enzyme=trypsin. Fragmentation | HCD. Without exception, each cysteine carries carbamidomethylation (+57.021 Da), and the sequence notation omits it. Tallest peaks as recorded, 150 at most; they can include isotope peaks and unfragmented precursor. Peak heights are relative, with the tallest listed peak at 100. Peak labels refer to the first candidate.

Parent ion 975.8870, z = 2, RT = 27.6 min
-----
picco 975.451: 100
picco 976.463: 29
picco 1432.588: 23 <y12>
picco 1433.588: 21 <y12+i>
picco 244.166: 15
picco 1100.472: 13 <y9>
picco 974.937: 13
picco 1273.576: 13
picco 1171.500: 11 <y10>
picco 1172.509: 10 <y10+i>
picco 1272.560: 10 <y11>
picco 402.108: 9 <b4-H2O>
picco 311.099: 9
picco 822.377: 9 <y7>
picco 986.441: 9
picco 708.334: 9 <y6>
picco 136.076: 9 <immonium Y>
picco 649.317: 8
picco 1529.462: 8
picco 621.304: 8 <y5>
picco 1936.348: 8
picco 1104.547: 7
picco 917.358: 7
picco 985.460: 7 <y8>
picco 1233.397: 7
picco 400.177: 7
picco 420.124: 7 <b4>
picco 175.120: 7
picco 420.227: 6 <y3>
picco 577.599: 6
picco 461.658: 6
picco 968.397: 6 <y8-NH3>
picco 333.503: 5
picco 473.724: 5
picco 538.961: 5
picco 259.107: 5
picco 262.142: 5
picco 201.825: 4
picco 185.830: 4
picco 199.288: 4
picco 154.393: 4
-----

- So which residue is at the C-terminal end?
  Lysine, symbol K.

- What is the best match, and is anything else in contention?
  DGSCVCTADYNSNSCLK
Confidence: very strong, 99%
Competing matches: none

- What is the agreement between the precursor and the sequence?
  +2.1 ppm, based on a calculated m/z of 975.8850.

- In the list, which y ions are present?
  y3, y5, y6, y7, y8, y9, y10, y11 and y12.

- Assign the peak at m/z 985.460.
  The peak at m/z 985.460 is y8: the last 8 residues (YNSNSCLK), charge 1+.

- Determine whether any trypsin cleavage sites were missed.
  Missed cleavages: none.